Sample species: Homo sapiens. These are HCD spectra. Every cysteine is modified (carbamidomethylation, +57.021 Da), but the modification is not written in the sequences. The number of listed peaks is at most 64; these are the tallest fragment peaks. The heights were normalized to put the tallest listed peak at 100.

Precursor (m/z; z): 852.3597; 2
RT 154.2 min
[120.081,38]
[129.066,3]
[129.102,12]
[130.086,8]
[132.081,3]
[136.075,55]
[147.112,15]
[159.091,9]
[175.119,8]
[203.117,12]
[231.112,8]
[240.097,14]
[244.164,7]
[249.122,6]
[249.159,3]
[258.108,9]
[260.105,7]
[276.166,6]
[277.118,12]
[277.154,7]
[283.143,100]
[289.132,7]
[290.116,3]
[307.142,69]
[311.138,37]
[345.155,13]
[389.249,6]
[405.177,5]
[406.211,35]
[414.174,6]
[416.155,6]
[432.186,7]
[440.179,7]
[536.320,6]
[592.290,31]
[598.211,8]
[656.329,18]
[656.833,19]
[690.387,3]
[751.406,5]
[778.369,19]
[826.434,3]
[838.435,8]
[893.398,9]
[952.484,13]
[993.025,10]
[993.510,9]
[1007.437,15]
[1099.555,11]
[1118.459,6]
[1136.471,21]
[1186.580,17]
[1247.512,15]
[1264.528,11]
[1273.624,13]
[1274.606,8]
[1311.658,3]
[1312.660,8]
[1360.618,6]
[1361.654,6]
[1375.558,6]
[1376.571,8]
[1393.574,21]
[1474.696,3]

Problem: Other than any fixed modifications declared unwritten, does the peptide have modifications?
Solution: No, there is none to report.

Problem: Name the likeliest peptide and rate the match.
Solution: YFEQENDWWVCK, probability 99%

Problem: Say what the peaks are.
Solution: y1 at 147.112, y2 at 307.142, y3 at 406.211, y4 at 592.290, y5 at 778.369, y6 at 893.398, y7 at 1007.437, y8 at 1136.471, y9 at 1264.528, y10 at 1393.574, b2 at 311.138, b3 at 440.179, y1-H2O at 129.102, y1-NH3 at 130.086, y2-H2O at 289.132, y2-NH3 at 290.116, y8-H2O at 1118.459, y9-NH3 at 1247.512, y10-H2O at 1375.558, a2 at 283.143, int EQ-H2O at 240.097, int FE-CO at 249.122, int EQ at 258.108, int VC at 260.105, int FE at 277.118, int FEQ at 405.177, int NDW at 416.155, imm. F at 120.081, imm. Y at 136.075, imm. W at 159.091, y10-H2O 13C at 1376.571

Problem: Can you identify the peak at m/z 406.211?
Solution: The peak at m/z 406.211 belongs to y3, i.e. the last 3 residues (VCK), charge 1+.

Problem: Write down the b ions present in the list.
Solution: b2 and b3.

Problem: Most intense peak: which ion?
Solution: The peak at m/z 283.143 comes from a2, that is, the first 2 residues (YF), charge 1+, minus CO.

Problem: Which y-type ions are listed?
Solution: y1, y2, y3, y4, y5, y6, y7, y8, y9 and y10.